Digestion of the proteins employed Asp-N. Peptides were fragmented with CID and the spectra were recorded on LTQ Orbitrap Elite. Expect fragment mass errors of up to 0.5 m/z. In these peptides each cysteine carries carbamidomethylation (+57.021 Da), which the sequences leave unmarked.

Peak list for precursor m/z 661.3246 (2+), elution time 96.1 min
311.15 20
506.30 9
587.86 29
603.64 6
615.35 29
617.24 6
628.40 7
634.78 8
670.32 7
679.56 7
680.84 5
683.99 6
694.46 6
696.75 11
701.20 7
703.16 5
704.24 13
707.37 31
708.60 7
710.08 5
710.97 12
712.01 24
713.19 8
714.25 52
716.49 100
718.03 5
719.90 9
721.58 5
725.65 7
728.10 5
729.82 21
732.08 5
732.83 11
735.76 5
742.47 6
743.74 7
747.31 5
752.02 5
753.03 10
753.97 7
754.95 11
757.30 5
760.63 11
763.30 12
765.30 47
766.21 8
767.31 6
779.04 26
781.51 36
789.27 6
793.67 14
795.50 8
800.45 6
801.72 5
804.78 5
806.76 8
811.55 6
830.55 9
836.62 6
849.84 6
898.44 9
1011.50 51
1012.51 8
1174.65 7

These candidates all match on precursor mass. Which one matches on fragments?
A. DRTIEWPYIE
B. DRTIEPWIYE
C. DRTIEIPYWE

Which one? B, DRTIEPWIYE. b and y ion matches: 8 for A, 11 for B and 7 for C.

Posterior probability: 99%
Peak labels:
m/z 311.15: y2
m/z 707.37: y5
m/z 615.35: b5
m/z 898.44: b7
m/z 1011.50: b8
m/z 506.30: b8²⁺
m/z 1174.65: b9
m/z 587.86: b9²⁺
m/z 694.46: b6-H2O
m/z 1012.51: b8+i